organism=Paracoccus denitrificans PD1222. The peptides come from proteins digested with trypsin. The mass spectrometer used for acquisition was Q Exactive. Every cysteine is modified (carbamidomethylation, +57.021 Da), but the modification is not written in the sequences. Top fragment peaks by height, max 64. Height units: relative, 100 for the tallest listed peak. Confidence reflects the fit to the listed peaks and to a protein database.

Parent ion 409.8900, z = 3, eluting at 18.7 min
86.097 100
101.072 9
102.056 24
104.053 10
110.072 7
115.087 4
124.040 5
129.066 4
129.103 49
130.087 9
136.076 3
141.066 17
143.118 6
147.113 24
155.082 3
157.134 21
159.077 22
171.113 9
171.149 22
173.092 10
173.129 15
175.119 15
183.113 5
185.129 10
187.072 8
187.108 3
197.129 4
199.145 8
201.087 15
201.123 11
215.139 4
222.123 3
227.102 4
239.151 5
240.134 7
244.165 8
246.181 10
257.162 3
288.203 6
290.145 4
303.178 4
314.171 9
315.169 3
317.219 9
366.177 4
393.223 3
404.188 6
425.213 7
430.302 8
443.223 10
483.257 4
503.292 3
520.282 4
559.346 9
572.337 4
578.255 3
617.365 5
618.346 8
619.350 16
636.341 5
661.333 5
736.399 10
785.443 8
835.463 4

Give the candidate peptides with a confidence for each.
* GEKQPEELAVK, probability 99%

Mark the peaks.
L/I immonium (86.097); Q immonium (101.072); E immonium (102.056); y1-H2O (129.103); y1-NH3 (130.087); y1 (147.113); a2 (159.077); b2 (187.072); y2 (246.181); internal-ELA (314.171); b3 (315.169); y3 (317.219); y7++ (393.223); b4-H2O (425.213); y4 (430.302); b4 (443.223); internal-EKQP (483.257); y5 (559.346); y7 (785.443)

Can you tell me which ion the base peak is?
Peak at m/z 86.097, assigned L/I immonium: the immonium ion of leucine or isoleucine.

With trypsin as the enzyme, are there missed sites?
The missed-cleavage count is 1, with no cut after K3.

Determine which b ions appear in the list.
b2, b3 and b4.

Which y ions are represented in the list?
y1, y2, y3, y4, y5 and y7.